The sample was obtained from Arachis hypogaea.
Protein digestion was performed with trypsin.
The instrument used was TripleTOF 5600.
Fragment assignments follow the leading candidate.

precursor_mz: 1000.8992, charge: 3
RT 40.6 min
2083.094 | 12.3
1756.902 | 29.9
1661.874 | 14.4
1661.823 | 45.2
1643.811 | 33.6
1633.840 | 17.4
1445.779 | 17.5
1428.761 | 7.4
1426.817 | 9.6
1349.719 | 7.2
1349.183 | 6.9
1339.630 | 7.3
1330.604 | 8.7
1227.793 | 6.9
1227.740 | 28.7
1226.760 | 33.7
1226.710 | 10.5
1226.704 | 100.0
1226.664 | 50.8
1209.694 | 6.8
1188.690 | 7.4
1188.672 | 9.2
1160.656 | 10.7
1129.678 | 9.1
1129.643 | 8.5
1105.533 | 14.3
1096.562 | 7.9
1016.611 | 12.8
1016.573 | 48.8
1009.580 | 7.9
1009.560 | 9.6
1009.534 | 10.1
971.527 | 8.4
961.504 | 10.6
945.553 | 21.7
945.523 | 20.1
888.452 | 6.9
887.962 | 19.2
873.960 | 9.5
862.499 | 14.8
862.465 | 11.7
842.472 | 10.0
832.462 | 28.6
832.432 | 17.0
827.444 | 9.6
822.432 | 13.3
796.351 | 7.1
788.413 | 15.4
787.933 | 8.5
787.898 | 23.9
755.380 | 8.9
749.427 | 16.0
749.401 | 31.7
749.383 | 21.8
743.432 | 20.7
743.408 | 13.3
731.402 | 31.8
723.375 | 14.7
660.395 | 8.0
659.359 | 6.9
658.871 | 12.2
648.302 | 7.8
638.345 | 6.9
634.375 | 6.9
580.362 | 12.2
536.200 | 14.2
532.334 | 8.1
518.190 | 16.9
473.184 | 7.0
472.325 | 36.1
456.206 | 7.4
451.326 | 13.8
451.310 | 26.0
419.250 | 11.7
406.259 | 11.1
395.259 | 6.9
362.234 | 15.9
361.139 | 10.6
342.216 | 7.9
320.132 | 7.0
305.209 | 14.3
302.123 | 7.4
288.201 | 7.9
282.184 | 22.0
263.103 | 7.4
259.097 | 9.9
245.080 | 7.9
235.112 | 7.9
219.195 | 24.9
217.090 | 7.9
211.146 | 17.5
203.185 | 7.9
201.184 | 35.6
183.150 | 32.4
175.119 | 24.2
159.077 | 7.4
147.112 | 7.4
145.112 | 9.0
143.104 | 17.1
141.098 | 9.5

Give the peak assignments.
175.119	y1 +R
472.325	y4 +ILA
731.402	y7 +GSD
832.462	y8 +T
945.523	y9 +L
1016.573	y10 +A
1129.643	y11 +I
1226.710	y12 +P
1426.817	y14 +SI
362.234	b1 +[iTRAQ8plex]-G
638.345	b3 +FE
1188.672	b8
658.871	b9^2 +Q
1445.779	b10 +E
723.375	b10^2
787.898	b11^2 +E
1661.823	b12 +S
887.962	b13^2 +I
342.216	y3-NH3
1209.694	y12-NH3
961.504	b6-NH3
1428.761	b10-NH3
1643.811	b12-H2O
822.432	b12-H2O^2
1756.902	b13-H2O
1633.840	a12

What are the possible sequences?
[iTRAQ8plex]-GFERPSPIQEESIPIALTGSDILAR
Probability correct: 99%

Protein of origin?
RNA helicase (Ahy_B02g057246, A0A445ABD6), residues 160 to 184 (other genes whose proteins hold it: 7).